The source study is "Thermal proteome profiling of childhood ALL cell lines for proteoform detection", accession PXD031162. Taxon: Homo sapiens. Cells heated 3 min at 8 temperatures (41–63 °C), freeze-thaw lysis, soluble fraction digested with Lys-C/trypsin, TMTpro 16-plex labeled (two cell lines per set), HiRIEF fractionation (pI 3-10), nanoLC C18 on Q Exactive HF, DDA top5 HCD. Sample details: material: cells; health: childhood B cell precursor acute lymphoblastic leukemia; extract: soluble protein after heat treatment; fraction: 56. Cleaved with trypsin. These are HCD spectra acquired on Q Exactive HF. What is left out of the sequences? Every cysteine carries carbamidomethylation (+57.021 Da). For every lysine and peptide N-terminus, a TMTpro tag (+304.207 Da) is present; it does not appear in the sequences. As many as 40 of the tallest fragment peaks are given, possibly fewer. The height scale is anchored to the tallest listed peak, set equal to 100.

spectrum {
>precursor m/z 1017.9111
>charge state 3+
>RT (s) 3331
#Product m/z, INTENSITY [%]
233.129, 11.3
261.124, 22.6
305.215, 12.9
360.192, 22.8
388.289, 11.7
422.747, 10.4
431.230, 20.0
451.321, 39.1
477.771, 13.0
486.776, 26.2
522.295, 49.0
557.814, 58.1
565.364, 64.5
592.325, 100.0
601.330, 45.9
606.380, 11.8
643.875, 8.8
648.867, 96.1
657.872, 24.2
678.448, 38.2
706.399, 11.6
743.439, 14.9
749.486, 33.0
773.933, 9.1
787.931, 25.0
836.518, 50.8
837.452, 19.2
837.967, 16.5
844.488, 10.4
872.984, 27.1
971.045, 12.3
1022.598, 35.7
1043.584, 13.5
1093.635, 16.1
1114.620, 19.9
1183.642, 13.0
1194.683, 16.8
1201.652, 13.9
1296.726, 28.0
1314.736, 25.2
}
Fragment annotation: b9-H2O²⁺ = 592.325, b10-H2O²⁺ = 648.867, y2 = 565.364, b8²⁺ = 557.814, y5 = 836.518, b7²⁺ = 522.295, b9²⁺ = 601.330, y1 = 451.321, y3 = 678.448, y6 = 1022.598, y4 = 749.486, b10-H2O = 1296.726, b14²⁺ = 872.984, b6²⁺ = 486.776, b10 = 1314.736, b12²⁺ = 787.931, b10²⁺ = 657.872, internal PYV = 360.192, internal PY = 261.124, internal PYVA = 431.230, b8 = 1114.620, y8 = 1194.683, y7 = 1093.635, b4 = 743.439, b9 = 1201.652, b7 = 1043.584, b9-H2O = 1183.642, b6-H2O²⁺ = 477.771, intact tag = 305.215, b16-H2O²⁺ = 971.045, b3 = 606.380, b11²⁺ = 706.399, internal PY-CO = 233.129, b5 = 844.488, b5²⁺ = 422.747
Plausible peptides:
1. SLTHTQAASLPYVALTAWSAINK - 99%
Modified residues: only the fixed ones
Formula: C127[13C]14H225N31[15N]4O39
Matched intensity: 94%
Cleavages seen: 19 of 22
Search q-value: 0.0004
Source protein: NAD(P)H oxidoreductase RTN4IP1, mitochondrial (RTN4IP1, Q8WWV3)
Residues: 172-194
Measured neutral mass: 3050.711 Da